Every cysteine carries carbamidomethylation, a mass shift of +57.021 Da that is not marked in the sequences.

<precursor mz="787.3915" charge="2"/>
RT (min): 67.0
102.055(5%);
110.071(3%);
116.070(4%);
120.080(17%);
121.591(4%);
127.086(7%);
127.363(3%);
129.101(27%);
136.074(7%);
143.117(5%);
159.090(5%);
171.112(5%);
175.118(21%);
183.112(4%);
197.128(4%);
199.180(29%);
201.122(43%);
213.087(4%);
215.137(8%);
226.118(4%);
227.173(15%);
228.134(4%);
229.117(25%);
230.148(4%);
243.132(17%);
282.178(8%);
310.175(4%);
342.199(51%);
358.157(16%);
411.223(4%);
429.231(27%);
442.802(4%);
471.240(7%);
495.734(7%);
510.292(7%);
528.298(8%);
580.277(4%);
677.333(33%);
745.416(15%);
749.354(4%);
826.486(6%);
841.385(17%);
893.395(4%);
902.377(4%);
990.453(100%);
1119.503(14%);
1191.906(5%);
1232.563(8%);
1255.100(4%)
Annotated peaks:
y1: 175.118
y6: 677.333
y8: 893.395
y9: 990.453
y9++: 495.734
y10: 1119.503
y11: 1232.563
b2: 227.173
b3: 342.199
a2: 199.180
internal LD-CO: 201.122
internal LE-CO: 215.137
internal LD: 229.117
internal LE: 243.132
internal DLE: 358.157
internal LDLE: 471.240
immonium E: 102.055
immonium W: 159.090
Sequences that fit:
- LLDLEPTDGSAWTR, 0.99
PTMs: none
Molecular formula: C69H108N18O24
Error: -6.3 ppm
Bonds covered: 7 of 13
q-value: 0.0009
From protein: Uridine kinase (SCO1975, Q93JI7)
Residues whose order the peaks leave open: T7-D8, G9-T13

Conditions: The sample derives from Streptomyces coelicolor A3(2). The study tests whether the antibiotic-responsive transcription factor WblC (WhiB7) changes the protein composition of ribosomes during tetracycline stress in Streptomyces coelicolor. 70S ribosome fractions from untreated wild type, tetracycline-treated wild type and tetracycline-treated ΔwblC cells were compared by label-free quantitative proteomics. Conditions of this sample: strain: A3(2); material: 70S ribosome fraction; genotype: wblC deletion mutant; treatment: tetracycline; dose: 0.25 µg/ml; time: 2 h. Cleaved with trypsin. Instrument and fragmentation method: Q Exactive, HCD.